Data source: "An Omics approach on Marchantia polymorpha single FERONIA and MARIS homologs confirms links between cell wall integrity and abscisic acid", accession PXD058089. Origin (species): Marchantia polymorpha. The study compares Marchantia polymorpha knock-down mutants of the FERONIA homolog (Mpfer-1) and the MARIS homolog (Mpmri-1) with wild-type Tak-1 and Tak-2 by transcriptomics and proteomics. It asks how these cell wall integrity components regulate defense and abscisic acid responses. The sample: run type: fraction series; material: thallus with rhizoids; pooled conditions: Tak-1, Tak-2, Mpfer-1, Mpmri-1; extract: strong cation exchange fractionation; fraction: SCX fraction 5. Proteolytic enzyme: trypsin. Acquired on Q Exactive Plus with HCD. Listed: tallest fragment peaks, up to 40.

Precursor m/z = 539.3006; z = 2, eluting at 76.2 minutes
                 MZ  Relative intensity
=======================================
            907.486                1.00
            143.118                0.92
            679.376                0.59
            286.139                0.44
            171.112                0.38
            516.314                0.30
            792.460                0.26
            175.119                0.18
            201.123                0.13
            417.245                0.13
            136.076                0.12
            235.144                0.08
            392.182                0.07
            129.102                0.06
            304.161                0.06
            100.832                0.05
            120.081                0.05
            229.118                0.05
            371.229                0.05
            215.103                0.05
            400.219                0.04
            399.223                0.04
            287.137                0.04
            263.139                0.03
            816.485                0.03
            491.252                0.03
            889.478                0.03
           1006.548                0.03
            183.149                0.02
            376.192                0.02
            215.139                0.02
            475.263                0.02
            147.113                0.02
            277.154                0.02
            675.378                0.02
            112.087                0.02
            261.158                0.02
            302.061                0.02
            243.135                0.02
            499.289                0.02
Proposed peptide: AVDLYVLER (confidence 99%)
Modified residues: none; Error: +0.0 ppm; Backbone bonds with an ion: 8 of 8; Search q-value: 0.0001; Measured neutral mass: 1076.587 Da; Order taken from the database: none
Marked peaks:
* 112.087 = imm R-NH3
* 136.076 = imm Y
* 143.118 = a_2
* 171.112 = b_2
* 175.119 = y_1
* 201.123 = internal DL-CO
* 215.103 = internal VD
* 215.139 = internal LE-CO
* 229.118 = internal DL
* 235.144 = internal YV-CO
* 243.135 = internal LE
* 263.139 = internal YV
* 277.154 = internal LY
* 286.139 = b_3
* 287.137 = y_2-NH3
* 304.161 = y_2
* 371.229 = a_4
* 392.182 = internal DLY
* 399.223 = b_4
* 400.219 = y_3-NH3
* 417.245 = y_3
* 491.252 = internal VDLY
* 499.289 = y_4-NH3
* 516.314 = y_4
* 679.376 = y_5
* 792.460 = y_6
* 889.478 = y_7-H2O
* 907.486 = y_7
* 1006.548 = y_8